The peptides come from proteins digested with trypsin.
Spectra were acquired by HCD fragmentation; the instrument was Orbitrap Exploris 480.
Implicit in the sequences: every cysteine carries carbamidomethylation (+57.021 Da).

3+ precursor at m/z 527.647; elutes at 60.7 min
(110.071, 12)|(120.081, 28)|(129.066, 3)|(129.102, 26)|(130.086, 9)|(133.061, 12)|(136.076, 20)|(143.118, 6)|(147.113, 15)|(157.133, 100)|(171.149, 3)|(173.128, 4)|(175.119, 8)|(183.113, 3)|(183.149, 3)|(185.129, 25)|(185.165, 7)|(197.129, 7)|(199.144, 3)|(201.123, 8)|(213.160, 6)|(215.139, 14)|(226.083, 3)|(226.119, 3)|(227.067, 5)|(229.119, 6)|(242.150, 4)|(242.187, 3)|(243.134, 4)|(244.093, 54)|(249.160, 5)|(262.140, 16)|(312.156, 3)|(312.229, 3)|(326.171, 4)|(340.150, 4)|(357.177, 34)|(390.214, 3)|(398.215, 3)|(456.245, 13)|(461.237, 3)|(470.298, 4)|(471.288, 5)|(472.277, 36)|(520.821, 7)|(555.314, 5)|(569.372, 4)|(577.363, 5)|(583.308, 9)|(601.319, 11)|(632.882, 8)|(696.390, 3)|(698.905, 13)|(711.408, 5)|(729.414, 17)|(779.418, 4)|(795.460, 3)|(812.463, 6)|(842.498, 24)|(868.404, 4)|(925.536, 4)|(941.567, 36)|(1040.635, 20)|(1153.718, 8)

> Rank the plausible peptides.
#1 ALDQLVVLKEPIDK, probability 0.99

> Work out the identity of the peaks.
y1-H2O at 129.102 | y1-NH3 at 130.086 | y1 at 147.113 | a2 at 157.133 | internal VV-CO at 171.149 | b2 at 185.129 | internal LV-CO at 185.165 | internal VV at 199.144 | internal LD-CO at 201.123 | internal LV at 213.160 | internal LD at 229.119 | internal QL at 242.150 | internal LK at 242.187 | internal DQ at 244.093 | y2 at 262.140 | internal LVV at 312.229 | internal PID at 326.171 | internal LDQ at 357.177 | internal DQLV at 456.245 | internal VLKE at 470.298 | y8²⁺ at 471.288 | y4 at 472.277 | y9²⁺ at 520.821 | y10²⁺ at 577.363 | y5-H2O at 583.308 | y5 at 601.319 | y11-NH3²⁺ at 632.882 | y12²⁺ at 698.905 | y6-H2O at 711.408 | y6 at 729.414 | y7 at 842.498 | y8 at 941.567 | y9 at 1040.635 | y10 at 1153.718